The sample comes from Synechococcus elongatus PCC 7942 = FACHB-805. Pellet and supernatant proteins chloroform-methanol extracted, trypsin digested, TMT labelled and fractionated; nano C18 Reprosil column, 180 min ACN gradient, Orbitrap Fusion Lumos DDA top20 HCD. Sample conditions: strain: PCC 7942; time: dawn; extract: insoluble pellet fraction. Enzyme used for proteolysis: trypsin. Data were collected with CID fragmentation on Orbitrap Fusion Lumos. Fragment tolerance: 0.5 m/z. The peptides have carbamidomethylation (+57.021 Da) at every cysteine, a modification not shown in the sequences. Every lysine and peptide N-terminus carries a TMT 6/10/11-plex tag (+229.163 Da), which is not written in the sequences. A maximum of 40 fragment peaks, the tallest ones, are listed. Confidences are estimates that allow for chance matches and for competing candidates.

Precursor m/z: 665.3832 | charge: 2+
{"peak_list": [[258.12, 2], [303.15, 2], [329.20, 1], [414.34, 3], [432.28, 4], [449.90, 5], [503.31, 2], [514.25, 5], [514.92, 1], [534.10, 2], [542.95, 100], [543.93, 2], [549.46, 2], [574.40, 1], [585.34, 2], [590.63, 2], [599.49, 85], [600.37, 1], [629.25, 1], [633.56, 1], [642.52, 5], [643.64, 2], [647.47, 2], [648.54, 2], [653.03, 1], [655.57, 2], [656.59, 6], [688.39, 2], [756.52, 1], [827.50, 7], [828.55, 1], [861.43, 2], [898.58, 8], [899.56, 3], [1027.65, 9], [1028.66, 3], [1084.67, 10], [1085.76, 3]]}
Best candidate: VTLVNAAEGLN
P(correct): 0.99
Alternatives: nothing close
PTMs: only the fixed ones | Chemical formula: C55[13C]4H101N14[15N]O19 | Calculated mass: 1328.7503 Da | Bond coverage: 6 of 10 | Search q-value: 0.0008 | Protein's organism: Synechococcus elongatus | Neutral mass: 1328.752 Da
Fragment annotation:
- 432.28: y4
- 503.31: y5
- 642.52: b4
- 643.64: b4 13C
- 656.59: precursor-H2O^2
- 688.39: y7
- 756.52: b5
- 827.50: b6
- 828.55: b6 13C
- 898.58: b7
- 899.56: b7 13C
- 1027.65: b8
- 1028.66: b8 13C
- 1084.67: b9
- 1085.76: b9 13C